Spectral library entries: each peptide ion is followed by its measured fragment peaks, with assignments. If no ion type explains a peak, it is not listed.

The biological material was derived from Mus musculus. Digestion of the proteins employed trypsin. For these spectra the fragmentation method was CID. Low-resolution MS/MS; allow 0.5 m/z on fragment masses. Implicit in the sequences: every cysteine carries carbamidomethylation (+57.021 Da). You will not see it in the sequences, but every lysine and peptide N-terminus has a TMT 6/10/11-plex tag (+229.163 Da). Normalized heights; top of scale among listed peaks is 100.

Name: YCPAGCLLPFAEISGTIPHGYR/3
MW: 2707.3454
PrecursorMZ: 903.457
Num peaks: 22
553.15 5 b2+
629.25 58 y5+
630.39 8 y5+ iso1
740.32 9 b11++
773.08 28 y14++
804.87 8 b12++
843.22 7 y7+
861.30 13 b13++
877.14 14 y16-H2O++
885.90 11 y16++
900.42 6 y8+
938.27 7 b6+
987.36 24 y9+
988.45 6 y9+ iso1
1051.24 14 b7+
1078.51 6 y20++
1100.40 8 y10+
1157.57 9 b19++
1164.68 100 b8+
1229.41 6 y11+
1544.59 14 y14+
1545.59 7 y14+ iso1
Estimated probability: 99%